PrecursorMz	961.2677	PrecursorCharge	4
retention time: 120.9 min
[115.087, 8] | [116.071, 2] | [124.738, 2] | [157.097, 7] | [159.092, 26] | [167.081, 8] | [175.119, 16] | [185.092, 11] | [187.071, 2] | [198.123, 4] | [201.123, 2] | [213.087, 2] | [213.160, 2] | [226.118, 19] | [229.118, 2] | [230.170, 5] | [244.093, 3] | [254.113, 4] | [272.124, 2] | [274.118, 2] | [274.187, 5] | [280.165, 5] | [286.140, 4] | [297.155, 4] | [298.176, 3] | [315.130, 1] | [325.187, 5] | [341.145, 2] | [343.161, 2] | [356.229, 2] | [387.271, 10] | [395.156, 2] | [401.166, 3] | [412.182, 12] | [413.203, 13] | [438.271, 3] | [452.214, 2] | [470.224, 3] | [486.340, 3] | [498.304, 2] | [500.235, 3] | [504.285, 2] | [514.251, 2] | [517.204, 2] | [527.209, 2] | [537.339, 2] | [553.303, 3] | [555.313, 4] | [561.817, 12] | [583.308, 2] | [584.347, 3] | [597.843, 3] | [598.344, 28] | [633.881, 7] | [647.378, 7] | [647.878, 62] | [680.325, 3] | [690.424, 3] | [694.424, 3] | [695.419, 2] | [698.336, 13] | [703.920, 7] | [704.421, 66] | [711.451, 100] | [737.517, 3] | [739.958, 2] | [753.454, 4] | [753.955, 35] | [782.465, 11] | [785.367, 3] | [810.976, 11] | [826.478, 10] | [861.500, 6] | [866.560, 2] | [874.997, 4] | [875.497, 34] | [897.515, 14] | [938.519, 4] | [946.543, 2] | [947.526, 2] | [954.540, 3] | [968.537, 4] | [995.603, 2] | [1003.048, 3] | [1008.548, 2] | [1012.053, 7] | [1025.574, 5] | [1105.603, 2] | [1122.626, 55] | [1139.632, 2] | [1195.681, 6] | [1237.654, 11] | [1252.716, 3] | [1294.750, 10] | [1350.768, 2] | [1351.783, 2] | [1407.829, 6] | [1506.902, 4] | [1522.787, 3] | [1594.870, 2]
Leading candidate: [TMTpro]-K[TMTpro]EEEAVLVGGEWSPSLDGLDPQADPQVLVR (very strong, 99%)
PTMs: a TMTpro tag on the N-terminus and a TMTpro tag on K1
Chemical formula: C158[13C]14H275N39[15N]4O55
Intensity explained: 86%
Bonds covered: 23 of 29
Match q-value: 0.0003
Species: Homo sapiens
Measured neutral mass: 3841.042 Da
Residues the ladder does not order: E4-A5, P14-L16, D17-L19, P25-Q26
Assignments: 157.097 [VG internal] | 159.092 [Imm-W] | 167.081 [SP-H2O internal] | 175.119 [y1] | 185.092 [SP internal] | 187.071 [GE internal] | 198.123 [PQ-CO internal] | 201.123 [SL internal] | 213.087 [DP internal] | 213.160 [VL internal] | 226.118 [PQ internal] | 229.118 [LD internal] | 244.093 [GGE internal] | 254.113 [SPS-H2O internal] | 272.124 [SPS internal] | 274.118 [WS internal] | 274.187 [y2] | 280.165 [PSL-H2O internal] | 286.140 [LDG internal] | 297.155 [PQA internal] | 298.176 [PSL internal] | 315.130 [QAD internal] | 325.187 [PQV internal] | 341.145 [DPQ internal] | 343.161 [VGGE internal] | 356.229 [y6(2+)] | 387.271 [y3] | 401.166 [DGLD internal] | 412.182 [DPQA internal] | 413.203 [PSLD internal] | 438.271 [PQVL internal] | 470.224 [PSLDG internal] | 486.340 [y4] | 498.304 [b3(2+)] | 504.285 [y9-H2O(2+)] | 537.339 [PQVLV internal] | 553.303 [y10-NH3(2+)] | 561.817 [y10(2+)] | 583.308 [PSLDGL internal] | 598.344 [b5(2+)] | 647.878 [b6(2+)] | 694.424 [y6-NH3] | 695.419 [b7-H2O(2+)] | 704.421 [b7(2+)] | 711.451 [y6] | 737.517 [b1] | 753.955 [b8(2+)] | 782.465 [b9(2+)] | 810.976 [b10(2+)] | 826.478 [y7] | 866.560 [b2] | 875.497 [b11(2+)] | 897.515 [y8] | 968.537 [b12(2+)] | 995.603 [b3] | 1003.048 [b13-H2O(2+)] | 1008.548 [y9-NH3] | 1012.053 [b13(2+)] | 1025.574 [y9] | 1105.603 [y10-NH3] | 1122.626 [y10] | 1195.681 [b5] | 1237.654 [y11] | 1294.750 [b6] | 1407.829 [b7] | 1506.902 [b8] | 1522.787 [y14]

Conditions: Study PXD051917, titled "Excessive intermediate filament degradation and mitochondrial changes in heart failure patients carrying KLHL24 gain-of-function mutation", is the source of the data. In terms of species, the sample is from Homo sapiens. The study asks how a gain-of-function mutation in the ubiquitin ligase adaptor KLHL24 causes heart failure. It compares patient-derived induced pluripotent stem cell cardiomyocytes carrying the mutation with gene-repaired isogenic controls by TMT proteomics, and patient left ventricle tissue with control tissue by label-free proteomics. Peptides were generated by digestion with trypsin. The spectra come from Orbitrap Exploris 480, and fragmentation was by HCD.